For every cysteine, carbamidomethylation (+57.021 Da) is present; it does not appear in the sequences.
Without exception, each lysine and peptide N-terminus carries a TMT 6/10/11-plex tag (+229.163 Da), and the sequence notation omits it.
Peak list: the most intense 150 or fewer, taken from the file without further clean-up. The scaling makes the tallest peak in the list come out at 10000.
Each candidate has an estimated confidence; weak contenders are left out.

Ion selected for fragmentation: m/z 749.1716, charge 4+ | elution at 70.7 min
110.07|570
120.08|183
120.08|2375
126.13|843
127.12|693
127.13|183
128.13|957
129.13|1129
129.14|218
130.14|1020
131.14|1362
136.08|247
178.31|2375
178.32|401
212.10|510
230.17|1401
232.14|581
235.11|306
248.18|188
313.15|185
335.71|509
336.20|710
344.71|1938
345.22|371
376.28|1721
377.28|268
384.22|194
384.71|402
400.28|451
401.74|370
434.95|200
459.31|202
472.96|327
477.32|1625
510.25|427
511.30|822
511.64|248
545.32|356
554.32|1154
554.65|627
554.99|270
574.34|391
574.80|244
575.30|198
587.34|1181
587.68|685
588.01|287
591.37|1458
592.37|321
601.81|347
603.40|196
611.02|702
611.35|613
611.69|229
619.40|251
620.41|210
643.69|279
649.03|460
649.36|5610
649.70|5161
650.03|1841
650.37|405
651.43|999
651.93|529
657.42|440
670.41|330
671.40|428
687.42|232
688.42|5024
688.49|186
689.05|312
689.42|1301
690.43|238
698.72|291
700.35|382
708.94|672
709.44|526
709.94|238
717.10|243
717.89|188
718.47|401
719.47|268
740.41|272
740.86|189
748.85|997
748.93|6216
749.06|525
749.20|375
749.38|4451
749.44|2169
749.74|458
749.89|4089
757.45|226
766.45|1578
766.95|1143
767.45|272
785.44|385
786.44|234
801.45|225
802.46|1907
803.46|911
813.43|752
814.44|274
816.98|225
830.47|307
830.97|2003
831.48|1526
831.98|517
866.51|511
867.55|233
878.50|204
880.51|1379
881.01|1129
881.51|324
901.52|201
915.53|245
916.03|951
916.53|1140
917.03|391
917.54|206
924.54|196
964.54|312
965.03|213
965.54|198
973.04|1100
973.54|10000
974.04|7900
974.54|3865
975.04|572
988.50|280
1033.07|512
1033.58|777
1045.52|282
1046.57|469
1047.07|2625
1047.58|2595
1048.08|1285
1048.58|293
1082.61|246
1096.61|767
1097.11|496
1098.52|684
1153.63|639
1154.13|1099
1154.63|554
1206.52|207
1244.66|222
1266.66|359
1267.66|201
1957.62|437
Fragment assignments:
376.28  y1
477.32  y2
591.37  y3
688.42  y4
344.71  y4++
802.46  y5
401.74  y5++
651.43  b5++
708.94  b6++
472.96  b6+++
766.45  b7++
511.30  b7+++
830.97  b8++
554.32  b8+++
880.51  b9++
587.34  b9+++
916.03  b10++
611.02  b10+++
973.54  b11++
649.36  b11+++
1047.07  b12++
1096.61  b13++
1153.63  b14++
459.31  y2-H2O
574.34  y3-NH3
670.41  y4-H2O
671.40  y4-NH3
335.71  y4-H2O++
336.20  y4-NH3++
785.44  y5-NH3
757.45  b7-H2O++
964.54  b11-H2O++
212.10  internal NP
313.15  internal PNT
120.08  immonium F
230.17  tag ion
126.13  reporter ion
127.12  reporter ion
127.13  reporter ion
128.13  reporter ion
129.13  reporter ion
129.14  reporter ion
130.14  reporter ion
131.14  reporter ion
345.22  y4++ M+1
377.28  y1 M+1
511.64  b7+++ M+1
554.65  b8+++ M+1
554.99  b8+++ M+2
587.68  b9+++ M+1
588.01  b9+++ M+2
592.37  y3 M+1
611.35  b10+++ M+1
611.69  b10+++ M+2
649.70  b11+++ M+1
650.03  b11+++ M+2
650.37  b11+++ M+3
651.93  b5++ M+1
689.42  y4 M+1
690.43  y4 M+2
709.44  b6++ M+1
766.95  b7++ M+1
767.45  b7++ M+2
786.44  y5-NH3 M+1
803.46  y5 M+1
831.48  b8++ M+1
831.98  b8++ M+2
881.01  b9++ M+1
881.51  b9++ M+2
916.53  b10++ M+1
917.03  b10++ M+2
917.54  b10++ M+3
965.03  b11-H2O++ M+1
965.54  b11-H2O++ M+2
974.04  b11++ M+1
974.54  b11++ M+2
975.04  b11++ M+3
1047.58  b12++ M+1
1048.08  b12++ M+2
1048.58  b12++ M+3
1097.11  b13++ M+1
1154.13  b14++ M+1
1154.63  b14++ M+2
Candidate sequences:
1. KKLEDDDEVADFVNPNTK [very strong]
Calculated mass: 2992.6529 Da; Precursor mass error: +1.5 ppm; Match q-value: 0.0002; Measured neutral mass: 2992.657 Da; Order not fixed by the main ion series: K1-D5

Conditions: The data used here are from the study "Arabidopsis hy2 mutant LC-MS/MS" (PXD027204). Sample origin: Arabidopsis thaliana. Sample conditions: strain: Col-4; material: seedlings; genotype: wild type; medium: half-strength Murashige and Skoog, 1% sucrose, agar; fraction: 5. The proteins were cleaved with trypsin. Tandem mass spectra were obtained on Orbitrap Fusion Lumos by means of HCD fragmentation.